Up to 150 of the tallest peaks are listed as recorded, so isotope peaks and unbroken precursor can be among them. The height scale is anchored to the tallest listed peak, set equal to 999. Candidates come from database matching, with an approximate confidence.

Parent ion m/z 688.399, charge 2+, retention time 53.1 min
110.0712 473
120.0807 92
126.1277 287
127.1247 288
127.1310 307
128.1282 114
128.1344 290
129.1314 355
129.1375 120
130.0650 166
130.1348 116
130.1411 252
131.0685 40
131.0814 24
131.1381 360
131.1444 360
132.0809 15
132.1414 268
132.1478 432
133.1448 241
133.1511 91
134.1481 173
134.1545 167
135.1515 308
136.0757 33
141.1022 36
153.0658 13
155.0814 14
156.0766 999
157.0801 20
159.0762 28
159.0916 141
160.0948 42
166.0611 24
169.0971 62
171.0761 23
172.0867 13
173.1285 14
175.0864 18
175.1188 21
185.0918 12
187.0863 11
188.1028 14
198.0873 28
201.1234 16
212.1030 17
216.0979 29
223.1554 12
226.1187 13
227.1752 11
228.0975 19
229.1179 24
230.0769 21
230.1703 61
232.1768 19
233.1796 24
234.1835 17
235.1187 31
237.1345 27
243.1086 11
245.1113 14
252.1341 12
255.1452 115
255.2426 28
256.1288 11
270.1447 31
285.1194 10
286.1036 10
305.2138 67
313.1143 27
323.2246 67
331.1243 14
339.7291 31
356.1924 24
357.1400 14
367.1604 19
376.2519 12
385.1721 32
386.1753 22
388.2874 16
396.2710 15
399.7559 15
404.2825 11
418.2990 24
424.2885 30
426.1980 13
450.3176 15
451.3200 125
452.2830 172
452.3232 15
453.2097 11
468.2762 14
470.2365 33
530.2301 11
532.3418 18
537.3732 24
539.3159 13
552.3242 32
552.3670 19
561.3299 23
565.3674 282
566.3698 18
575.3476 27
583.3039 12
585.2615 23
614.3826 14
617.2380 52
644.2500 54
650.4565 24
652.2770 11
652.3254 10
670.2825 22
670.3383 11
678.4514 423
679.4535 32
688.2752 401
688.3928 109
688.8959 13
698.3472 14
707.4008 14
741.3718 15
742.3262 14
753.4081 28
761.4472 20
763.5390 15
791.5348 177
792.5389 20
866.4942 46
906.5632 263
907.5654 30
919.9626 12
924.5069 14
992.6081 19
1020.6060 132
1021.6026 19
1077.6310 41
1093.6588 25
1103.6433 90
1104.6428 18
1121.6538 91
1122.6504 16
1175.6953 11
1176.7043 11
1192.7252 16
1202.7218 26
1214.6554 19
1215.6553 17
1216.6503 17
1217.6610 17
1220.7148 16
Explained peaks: 156.0766 = y1 +H; 255.1452 = y2 +V; 356.1924 = y3 +T; 470.2365 = y4 +N; 585.2615 = y5 +D; 698.3472 = y6 +L; 924.5069 = y8 +IL; 452.2830 = b1 +[TMTpro]-F; 565.3674 = b2 +I; 678.4514 = b3 +L; 791.5348 = b4 +L; 906.5632 = b5 +D; 1020.6060 = b6 +N; 1121.6538 = b7 +T; 1220.7148 = b8 +V; 237.1345 = y2-H2O; 453.2097 = y4-NH3; 1103.6433 = b7-H2O; 1202.7218 = b8-H2O; 424.2885 = a1; 537.3732 = a2; 650.4565 = a3; 763.5390 = a4; 992.6081 = a6; 1093.6588 = a7; 1192.7252 = a8; 173.1285 = int. TV-CO; 188.1028 = int. NT-CO; 198.0873 = int. NT-H2O; 201.1234 = int. TV; 216.0979 = int. NT; 227.1752 = int. IL; 229.1179 = int. LD; 230.0769 = int. DN; 313.1143 = int. DNT-H2O; 331.1243 = int. DNT; 110.0712 = imm. H; 120.0807 = imm. F; 305.2138 = tag ion; 126.1277 = reporter ion; 127.1247 = reporter ion; 127.1310 = reporter ion; 128.1282 = reporter ion; 128.1344 = reporter ion; 129.1314 = reporter ion; 129.1375 = reporter ion; 130.1348 = reporter ion; 130.1411 = reporter ion; 131.1381 = reporter ion; 131.1444 = reporter ion; 132.1414 = reporter ion; 132.1478 = reporter ion; 133.1448 = reporter ion; 133.1511 = reporter ion; 134.1481 = reporter ion; 134.1545 = reporter ion; 135.1515 = reporter ion; 157.0801 = y1 isotope; 566.3698 = b2 isotope; 679.4535 = b3 isotope; 792.5389 = b4 isotope; 907.5654 = b5 isotope; 1021.6026 = b6 isotope; 1104.6428 = b7-H2O isotope; 1122.6504 = b7 isotope
Suggested sequence: [TMTpro]-FILLDNTVH
Confidence: very high, 99%
Elemental formula: C58[13C]7H103N13[15N]2O17 | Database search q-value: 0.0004 | Source protein: Methylcrotonoyl-CoA carboxylase subunit alpha, mitochondrial (Mccc1, Q99MR8) | Residues: 607-615 | Protein's organism: Mus musculus | Peptide ends: one end was not made by the enzyme

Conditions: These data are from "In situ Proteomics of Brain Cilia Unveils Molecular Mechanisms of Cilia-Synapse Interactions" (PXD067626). The origin of the sample is Mus musculus. Recorded for this sample: extract: streptavidin-enriched biotinylated proteins; fraction: fraction 6. Protein cleavage by trypsin. The fragmentation method was HCD.